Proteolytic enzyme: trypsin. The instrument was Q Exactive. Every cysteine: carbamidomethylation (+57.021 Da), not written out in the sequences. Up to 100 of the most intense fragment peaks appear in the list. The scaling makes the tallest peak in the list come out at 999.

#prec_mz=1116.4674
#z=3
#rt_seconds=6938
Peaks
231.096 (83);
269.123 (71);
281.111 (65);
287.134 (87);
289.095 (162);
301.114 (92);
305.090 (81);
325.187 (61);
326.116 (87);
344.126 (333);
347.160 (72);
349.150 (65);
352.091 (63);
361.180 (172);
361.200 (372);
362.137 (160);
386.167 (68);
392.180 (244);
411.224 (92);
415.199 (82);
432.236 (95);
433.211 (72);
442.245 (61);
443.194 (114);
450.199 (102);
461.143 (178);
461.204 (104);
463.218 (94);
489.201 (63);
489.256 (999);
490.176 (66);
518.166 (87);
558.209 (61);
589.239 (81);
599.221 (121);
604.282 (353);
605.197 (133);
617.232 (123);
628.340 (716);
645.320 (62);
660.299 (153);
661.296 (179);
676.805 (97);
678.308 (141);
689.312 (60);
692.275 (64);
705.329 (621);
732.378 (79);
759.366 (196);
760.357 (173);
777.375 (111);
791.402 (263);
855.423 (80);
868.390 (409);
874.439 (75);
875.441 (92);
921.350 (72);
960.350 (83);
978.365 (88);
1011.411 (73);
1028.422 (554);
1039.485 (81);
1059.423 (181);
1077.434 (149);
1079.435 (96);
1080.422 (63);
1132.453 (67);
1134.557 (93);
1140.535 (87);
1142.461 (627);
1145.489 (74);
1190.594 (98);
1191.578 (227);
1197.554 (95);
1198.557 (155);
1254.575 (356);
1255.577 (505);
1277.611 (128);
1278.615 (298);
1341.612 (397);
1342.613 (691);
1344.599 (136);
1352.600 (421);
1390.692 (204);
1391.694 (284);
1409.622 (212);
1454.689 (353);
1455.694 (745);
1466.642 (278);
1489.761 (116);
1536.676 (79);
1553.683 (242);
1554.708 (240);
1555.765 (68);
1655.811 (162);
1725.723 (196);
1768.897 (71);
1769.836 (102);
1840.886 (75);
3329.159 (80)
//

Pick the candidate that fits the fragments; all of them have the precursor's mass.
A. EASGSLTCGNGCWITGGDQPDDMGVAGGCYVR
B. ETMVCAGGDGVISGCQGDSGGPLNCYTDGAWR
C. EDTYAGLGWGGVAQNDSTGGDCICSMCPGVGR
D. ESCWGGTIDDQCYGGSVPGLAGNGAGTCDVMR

Answer: B
Compare the matched b and y ions: 0 for A, 22 for B, 1 for C and 1 for D.

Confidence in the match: 0.99
Assigned peaks:
y2 361.200
y3 432.236
y4 489.256
y5 604.282
y6 705.329
y7 868.390
y8 1028.422
y9 1142.461
y11 1352.600
y11^2 676.805
y12 1409.622
y13 1466.642
y14 1553.683
y16 1725.723
y20^2 1079.435
b2 231.096
b3 362.137
b4 461.204
b6 692.275
b9 921.350
b10 978.365
b11 1077.434
b3-H2O 344.126
b4-H2O 443.194
b10-H2O 960.350
b11-H2O 1059.423
a4 433.211
internal CQ 289.095
internal QGD 301.114
internal SGC 305.090
internal PLN 325.187
internal CQGD 461.143